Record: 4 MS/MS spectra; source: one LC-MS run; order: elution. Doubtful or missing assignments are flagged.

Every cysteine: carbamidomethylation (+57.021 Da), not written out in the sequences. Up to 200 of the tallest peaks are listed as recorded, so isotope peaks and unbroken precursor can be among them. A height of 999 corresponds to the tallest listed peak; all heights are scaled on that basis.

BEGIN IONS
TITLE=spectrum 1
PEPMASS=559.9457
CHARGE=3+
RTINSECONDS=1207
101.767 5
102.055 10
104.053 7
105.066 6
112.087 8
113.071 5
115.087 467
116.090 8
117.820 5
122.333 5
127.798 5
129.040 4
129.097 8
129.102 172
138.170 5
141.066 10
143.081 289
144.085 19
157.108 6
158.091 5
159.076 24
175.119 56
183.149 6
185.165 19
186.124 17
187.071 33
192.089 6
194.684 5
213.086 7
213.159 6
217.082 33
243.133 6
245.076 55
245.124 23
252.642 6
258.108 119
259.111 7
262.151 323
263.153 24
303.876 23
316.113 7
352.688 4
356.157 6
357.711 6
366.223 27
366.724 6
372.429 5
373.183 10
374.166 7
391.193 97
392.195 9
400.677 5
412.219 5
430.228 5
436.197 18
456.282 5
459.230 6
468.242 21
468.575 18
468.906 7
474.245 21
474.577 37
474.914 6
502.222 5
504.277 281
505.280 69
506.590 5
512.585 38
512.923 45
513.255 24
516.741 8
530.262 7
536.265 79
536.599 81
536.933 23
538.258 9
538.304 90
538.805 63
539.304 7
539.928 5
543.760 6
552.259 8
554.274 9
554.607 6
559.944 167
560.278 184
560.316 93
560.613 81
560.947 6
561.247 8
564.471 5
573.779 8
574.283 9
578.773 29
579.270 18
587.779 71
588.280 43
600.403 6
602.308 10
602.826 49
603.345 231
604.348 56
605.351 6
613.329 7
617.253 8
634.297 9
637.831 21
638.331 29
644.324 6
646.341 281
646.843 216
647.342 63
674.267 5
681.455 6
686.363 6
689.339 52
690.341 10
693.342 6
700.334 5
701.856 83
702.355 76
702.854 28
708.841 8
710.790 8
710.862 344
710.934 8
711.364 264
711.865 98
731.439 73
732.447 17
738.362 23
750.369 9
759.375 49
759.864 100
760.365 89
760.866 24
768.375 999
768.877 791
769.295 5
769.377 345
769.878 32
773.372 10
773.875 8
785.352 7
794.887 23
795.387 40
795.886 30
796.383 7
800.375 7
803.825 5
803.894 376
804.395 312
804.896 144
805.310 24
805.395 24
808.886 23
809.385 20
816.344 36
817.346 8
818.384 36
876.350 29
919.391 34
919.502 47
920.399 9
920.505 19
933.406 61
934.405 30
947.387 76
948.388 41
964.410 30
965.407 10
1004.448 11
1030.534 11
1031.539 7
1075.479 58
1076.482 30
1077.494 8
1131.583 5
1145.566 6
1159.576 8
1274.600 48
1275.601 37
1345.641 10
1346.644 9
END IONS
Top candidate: AADESERGMKVIESR (very high, 99%)
Mass error: +0.1 ppm
Bond coverage: 14 of 14
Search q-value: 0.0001
Residues the ladder does not order: none
What each peak is:
- imm(E), 102.055
- imm(M), 104.053
- imm(R-NH3), 112.087
- a2, 115.087
- a2 M+1, 116.090
- b2, 143.081
- b2 M+1, 144.085
- y1-H2O, 157.108
- y1-NH3, 158.091
- int(AD-CO), 159.076
- y1, 175.119
- int(VI-CO), 185.165
- int(AD), 187.071
- int(VI), 213.159
- int(ES), 217.082
- int(IE), 243.133
- int(DE), 245.076
- y2-NH3, 245.124
- y4++, 252.642
- b3, 258.108
- b3 M+1, 259.111
- y2, 262.151
- y2 M+1, 263.153
- int(ADE), 316.113
- y6-NH3++, 357.711
- y6++, 366.223
- y6++ M+1, 366.724
- y3-H2O, 373.183
- y3-NH3, 374.166
- y3, 391.193
- y3 M+1, 392.195
- y12+++, 474.245
- int(ESER), 502.222
- y4, 504.277
- y4 M+1, 505.280
- y13+++, 512.585
- y13+++ M+1, 512.923
- y13+++ M+2, 513.255
- y14+++, 536.265
- y14+++ M+1, 536.599
- y14+++ M+2, 536.933
- y9++, 538.304
- y9++ M+1, 538.805
- y9++ M+2, 539.304
- precursor-NH3+++, 554.274
- precursor-NH3+++ M+1, 554.607
- precursor+++, 559.944
- precursor+++ M+1, 560.278
- precursor+++ M+2, 560.613
- precursor+++ M+3, 560.947
- b11-H2O++, 578.773
- b11-H2O++ M+1, 579.270
- b11++, 587.779
- b11++ M+1, 588.280
- y10++, 602.826
- y5, 603.345
- y5 M+1, 604.348
- y5 M+2, 605.351
- y11-NH3++, 637.831
- y11-NH3++ M+1, 638.331
- b12++, 644.324
- y11++, 646.341
- y11++ M+1, 646.843
- y11++ M+2, 647.342
- b13-NH3++, 700.334
- y12-H2O++, 701.856
- y12-H2O++ M+1, 702.355
- y12-H2O++ M+2, 702.854
- b13++, 708.841
- y12++, 710.862
- y12++ M+1, 711.364
- y12++ M+2, 711.865
- y6, 731.439
- y6 M+1, 732.447
- y13-H2O++, 759.375
- y13-NH3++, 759.864
- y13-NH3++ M+1, 760.365
- y13-NH3++ M+2, 760.866
- y13++, 768.375
- y13++ M+1, 768.877
- y13++ M+2, 769.377
- y13++ M+3, 769.878
- y14-H2O++, 794.887
- y14-NH3++, 795.387
- y14-NH3++ M+1, 795.886
- y14-NH3++ M+2, 796.383
- y14++, 803.894
- y14++ M+1, 804.395
- y14++ M+2, 804.896
- y14++ M+3, 805.395
- b8, 816.344
- b8 M+1, 817.346
- a9, 919.391
- y8, 919.502
- a9 M+1, 920.399
- y8 M+1, 920.505
- b9, 947.387
- b9 M+1, 948.388
- b10, 1075.479
- b10 M+1, 1076.482
- b10 M+2, 1077.494

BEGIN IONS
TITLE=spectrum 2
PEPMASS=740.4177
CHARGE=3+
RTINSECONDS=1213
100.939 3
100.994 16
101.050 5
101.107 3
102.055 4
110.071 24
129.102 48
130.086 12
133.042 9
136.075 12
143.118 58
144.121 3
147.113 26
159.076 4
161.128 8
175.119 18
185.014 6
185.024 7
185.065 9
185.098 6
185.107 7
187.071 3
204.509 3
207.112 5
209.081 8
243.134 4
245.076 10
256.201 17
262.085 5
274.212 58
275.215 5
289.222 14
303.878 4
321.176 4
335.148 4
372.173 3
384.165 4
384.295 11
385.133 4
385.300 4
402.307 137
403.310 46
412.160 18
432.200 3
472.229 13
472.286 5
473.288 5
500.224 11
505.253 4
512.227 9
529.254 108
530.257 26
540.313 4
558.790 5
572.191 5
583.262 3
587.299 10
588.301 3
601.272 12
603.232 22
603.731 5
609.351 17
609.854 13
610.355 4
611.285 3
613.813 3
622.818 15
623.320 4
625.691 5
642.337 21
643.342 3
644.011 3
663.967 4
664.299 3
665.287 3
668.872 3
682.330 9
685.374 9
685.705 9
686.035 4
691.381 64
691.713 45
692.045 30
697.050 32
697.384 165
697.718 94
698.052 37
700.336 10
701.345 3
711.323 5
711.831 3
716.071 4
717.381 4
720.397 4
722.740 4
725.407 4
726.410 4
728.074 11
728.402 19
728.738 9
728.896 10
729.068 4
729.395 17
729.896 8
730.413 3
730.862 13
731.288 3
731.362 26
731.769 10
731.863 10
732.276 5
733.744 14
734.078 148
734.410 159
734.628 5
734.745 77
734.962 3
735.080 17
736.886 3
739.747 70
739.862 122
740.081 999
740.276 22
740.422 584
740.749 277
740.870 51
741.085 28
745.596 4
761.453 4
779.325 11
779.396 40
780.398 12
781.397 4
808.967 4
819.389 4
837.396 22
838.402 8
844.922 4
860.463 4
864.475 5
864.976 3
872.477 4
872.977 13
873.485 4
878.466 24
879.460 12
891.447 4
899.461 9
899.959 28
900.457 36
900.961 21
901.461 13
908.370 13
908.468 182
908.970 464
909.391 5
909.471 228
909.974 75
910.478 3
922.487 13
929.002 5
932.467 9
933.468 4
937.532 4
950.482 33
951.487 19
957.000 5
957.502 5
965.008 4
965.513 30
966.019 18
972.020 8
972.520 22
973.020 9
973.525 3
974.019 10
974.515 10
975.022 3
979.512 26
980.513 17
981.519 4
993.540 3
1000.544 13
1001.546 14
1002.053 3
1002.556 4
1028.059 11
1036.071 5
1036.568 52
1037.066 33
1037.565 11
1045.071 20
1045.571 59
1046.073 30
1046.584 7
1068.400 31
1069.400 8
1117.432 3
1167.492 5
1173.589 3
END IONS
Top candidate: no reliable match

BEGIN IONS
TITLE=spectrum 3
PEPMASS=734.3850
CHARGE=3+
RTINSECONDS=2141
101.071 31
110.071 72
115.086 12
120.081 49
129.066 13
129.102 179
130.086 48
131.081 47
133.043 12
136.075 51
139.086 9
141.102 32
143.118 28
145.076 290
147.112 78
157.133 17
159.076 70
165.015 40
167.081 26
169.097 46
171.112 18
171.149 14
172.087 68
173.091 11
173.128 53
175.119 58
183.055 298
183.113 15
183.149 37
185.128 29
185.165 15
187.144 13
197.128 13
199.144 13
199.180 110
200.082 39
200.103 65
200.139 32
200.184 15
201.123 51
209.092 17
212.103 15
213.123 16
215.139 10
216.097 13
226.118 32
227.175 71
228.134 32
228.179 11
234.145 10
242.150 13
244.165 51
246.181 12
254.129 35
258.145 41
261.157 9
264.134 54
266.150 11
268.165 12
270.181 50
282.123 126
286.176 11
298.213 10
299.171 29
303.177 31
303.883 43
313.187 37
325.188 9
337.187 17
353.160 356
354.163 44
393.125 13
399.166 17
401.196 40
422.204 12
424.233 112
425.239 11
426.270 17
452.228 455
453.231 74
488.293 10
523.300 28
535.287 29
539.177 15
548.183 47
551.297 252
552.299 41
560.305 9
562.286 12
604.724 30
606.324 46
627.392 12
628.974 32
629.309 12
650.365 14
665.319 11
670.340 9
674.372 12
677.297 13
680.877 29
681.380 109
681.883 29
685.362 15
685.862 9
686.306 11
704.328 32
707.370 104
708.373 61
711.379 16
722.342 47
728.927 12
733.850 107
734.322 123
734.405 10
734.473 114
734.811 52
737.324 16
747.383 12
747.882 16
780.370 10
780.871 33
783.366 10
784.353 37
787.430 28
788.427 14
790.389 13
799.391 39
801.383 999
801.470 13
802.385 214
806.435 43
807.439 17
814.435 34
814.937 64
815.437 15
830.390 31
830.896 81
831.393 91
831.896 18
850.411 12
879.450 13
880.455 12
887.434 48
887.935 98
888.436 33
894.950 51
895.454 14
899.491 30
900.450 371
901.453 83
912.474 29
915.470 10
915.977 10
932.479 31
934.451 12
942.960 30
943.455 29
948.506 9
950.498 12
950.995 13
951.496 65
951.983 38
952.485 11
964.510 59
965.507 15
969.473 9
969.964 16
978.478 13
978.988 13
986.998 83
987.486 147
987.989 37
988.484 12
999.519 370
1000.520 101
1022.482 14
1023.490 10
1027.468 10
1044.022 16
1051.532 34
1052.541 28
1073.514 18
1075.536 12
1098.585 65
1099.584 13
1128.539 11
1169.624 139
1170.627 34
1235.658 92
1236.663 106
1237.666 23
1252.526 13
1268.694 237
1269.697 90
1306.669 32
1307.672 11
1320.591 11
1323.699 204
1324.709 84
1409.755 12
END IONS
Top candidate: unidentified

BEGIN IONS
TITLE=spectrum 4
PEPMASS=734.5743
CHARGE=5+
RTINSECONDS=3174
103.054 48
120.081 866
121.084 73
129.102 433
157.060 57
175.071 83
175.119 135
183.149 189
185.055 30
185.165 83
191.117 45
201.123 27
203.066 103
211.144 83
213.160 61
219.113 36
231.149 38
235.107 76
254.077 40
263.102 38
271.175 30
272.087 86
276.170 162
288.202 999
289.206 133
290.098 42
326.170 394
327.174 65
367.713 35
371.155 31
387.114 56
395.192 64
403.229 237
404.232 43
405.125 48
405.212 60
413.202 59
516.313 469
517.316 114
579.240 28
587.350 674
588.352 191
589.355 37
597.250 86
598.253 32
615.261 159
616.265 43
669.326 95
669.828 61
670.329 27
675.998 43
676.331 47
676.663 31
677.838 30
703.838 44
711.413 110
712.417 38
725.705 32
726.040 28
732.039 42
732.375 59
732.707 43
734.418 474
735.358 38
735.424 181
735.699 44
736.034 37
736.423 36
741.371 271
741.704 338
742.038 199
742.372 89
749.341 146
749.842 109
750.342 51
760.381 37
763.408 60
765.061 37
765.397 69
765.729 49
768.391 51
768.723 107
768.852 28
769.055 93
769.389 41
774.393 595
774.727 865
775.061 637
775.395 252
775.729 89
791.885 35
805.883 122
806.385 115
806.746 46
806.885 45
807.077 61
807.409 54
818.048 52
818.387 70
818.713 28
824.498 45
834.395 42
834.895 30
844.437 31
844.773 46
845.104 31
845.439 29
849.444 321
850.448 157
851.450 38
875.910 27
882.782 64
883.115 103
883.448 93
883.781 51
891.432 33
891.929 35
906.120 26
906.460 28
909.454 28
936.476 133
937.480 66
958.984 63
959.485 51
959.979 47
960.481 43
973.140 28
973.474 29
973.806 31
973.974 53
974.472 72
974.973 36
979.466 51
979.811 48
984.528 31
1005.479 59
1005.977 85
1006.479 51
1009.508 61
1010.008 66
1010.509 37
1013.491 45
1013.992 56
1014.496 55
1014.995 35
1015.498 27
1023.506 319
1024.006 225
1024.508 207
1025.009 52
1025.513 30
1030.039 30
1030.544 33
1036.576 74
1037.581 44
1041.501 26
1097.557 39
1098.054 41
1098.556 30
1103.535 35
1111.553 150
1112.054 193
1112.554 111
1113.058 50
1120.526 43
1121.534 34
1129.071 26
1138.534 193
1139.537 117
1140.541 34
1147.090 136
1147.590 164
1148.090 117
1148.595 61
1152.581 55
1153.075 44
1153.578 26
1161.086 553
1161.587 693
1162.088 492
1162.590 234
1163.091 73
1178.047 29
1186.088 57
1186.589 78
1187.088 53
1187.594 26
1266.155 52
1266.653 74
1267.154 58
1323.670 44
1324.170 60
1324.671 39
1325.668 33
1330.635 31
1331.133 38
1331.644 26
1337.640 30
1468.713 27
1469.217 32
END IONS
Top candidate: FKETTRPFSNECLGTTRPVVPIDSSDFALDIR (very high, 99%)
Mass error: +1.3 ppm
Bond coverage: 21 of 31
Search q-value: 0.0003
Residues the ladder does not order: F1-K2, T4-R6, P7-E11, T15-R17, P18-V19
What each peak is:
- imm(F), 120.081
- imm(F) M+1, 121.084
- int(SS-H2O), 157.060
- int(SS), 175.071
- y1, 175.119
- int(PI-CO), 183.149
- int(DS-H2O), 185.055
- int(FA-CO), 191.117
- int(DS), 203.066
- int(PI), 211.144
- int(FA), 219.113
- int(FS), 235.107
- int(DF), 263.102
- y2-NH3, 271.175
- int(DSS-H2O), 272.087
- b2, 276.170
- y2, 288.202
- y2 M+1, 289.206
- int(DSS), 290.098
- int(PID), 326.170
- int(PID) M+1, 327.174
- y6++, 367.713
- y3, 403.229
- y3 M+1, 404.232
- int(DSSD), 405.125
- b3, 405.212
- int(PIDS), 413.202
- y4, 516.313
- y4 M+1, 517.316
- y5, 587.350
- y5 M+1, 588.352
- y5 M+2, 589.355
- int(PIDSSD), 615.261
- int(PIDSSD) M+1, 616.265
- b11++, 669.326
- b11++ M+1, 669.828
- b11++ M+2, 670.329
- b17+++, 675.998
- b17+++ M+1, 676.331
- b17+++ M+2, 676.663
- b19+++, 741.371
- b19+++ M+1, 741.704
- b19+++ M+2, 742.038
- b19+++ M+3, 742.372
- b12++, 749.341
- b12++ M+1, 749.842
- b12++ M+2, 750.342
- b6, 763.408
- y14-NH3++, 765.397
- b20+++, 774.393
- b20+++ M+1, 774.727
- b20+++ M+2, 775.061
- b20+++ M+3, 775.395
- b13++, 805.883
- b13++ M+1, 806.385
- b21+++, 806.746
- b13++ M+2, 806.885
- b21+++ M+1, 807.077
- b21+++ M+2, 807.409
- b14++, 834.395
- b14++ M+1, 834.895
- b22+++, 844.437
- b22+++ M+1, 844.773
- b22+++ M+2, 845.104
- b22+++ M+3, 845.439
- y7, 849.444
- y7 M+1, 850.448
- y7 M+2, 851.450
- b15-H2O++, 875.910
- b23+++, 882.782
- b23+++ M+1, 883.115
- b23+++ M+2, 883.448
- b23+++ M+3, 883.781
- y8, 936.476
- y8 M+1, 937.480
- b17++, 1013.491
- b17++ M+1, 1013.992
- b17++ M+2, 1014.496
- b17++ M+3, 1014.995
- y9, 1023.506
- y9 M+1, 1024.508
- y9 M+2, 1025.513
- y19++, 1030.039
- y19++ M+1, 1030.544
- b19++, 1111.553
- b19++ M+1, 1112.054
- b19++ M+2, 1112.554
- b19++ M+3, 1113.058
- y10-H2O, 1120.526
- y10-H2O M+1, 1121.534
- y10, 1138.534
- y10 M+1, 1139.537
- y10 M+2, 1140.541
- b20-NH3++, 1152.581
- b20-NH3++ M+1, 1153.075
- b20-NH3++ M+2, 1153.578
- b20++, 1161.086
- b20++ M+1, 1161.587
- b20++ M+2, 1162.088
- b20++ M+3, 1162.590
- b22++, 1266.155
- b22++ M+1, 1266.653
- b22++ M+2, 1267.154
- b23++, 1323.670
- b23++ M+1, 1324.170
- b23++ M+2, 1324.671
- b11, 1337.640

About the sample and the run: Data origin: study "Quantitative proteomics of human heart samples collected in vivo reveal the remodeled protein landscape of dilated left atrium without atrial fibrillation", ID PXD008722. Sampled organism(s): Homo sapiens. Experimental condition: material: right atrium biopsy; clinical group: mitral valve regurgitation; fraction: 4. Digestion of the proteins employed trypsin. These are HCD spectra acquired on Q Exactive.